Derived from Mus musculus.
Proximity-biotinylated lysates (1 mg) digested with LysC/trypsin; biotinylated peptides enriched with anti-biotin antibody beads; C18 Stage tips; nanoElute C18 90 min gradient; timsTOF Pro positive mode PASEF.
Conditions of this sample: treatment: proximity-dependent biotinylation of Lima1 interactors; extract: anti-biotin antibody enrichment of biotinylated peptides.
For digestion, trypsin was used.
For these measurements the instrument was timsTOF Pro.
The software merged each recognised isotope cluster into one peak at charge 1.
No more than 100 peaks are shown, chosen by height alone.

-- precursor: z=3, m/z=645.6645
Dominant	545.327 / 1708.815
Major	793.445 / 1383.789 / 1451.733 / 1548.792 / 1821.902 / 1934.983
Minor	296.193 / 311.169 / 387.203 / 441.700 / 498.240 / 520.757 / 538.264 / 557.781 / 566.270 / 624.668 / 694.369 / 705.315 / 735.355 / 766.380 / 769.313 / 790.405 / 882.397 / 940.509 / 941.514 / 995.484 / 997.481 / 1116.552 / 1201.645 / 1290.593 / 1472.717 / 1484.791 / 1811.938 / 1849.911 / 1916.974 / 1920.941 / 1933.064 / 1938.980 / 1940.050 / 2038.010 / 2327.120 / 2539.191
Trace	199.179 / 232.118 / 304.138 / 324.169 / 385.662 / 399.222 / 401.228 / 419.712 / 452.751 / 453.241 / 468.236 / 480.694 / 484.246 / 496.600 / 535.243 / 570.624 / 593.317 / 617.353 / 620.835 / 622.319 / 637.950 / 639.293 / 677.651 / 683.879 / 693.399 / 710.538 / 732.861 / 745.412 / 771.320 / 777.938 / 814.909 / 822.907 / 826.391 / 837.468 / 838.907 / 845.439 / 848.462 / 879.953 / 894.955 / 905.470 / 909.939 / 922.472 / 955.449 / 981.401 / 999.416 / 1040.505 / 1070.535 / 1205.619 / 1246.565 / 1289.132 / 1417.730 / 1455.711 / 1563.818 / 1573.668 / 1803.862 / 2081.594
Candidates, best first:
1. LLC[+57.0215]PHGGLM[+15.9949]FTFPSLTK [strong]
Mods: carbamidomethylation on C3 and oxidation on M9
Molecular formula: C89H139N21O23S2
Theoretical neutral mass: 1933.9794 Da
Protein: Ubiquitin carboxyl-terminal hydrolase 48 (Usp48, Q3V0C5)
Termini: one end was not made by the enzyme
Residues whose order the peaks leave open: H5-G7, L8-M9, T11-F12, P13-T16
Fragment ions: 545.327: y5 | 793.445: y7 | 940.509: y8 | 1451.733: y13 | 1548.792: y14 | 1708.815: y15 | 1821.902: y16 | 387.203: b3 | 735.355: b7 | 995.484: b9 | 498.240: b9^2+ | 894.955: b16^2+ | 1070.535: y9-NH3 | 1484.791: y14-CH4SO | 766.380: y14-NH3^2+ | 1803.862: y16-H2O | 199.179: a2 | 1934.983: prec | 399.222: internal-PSLT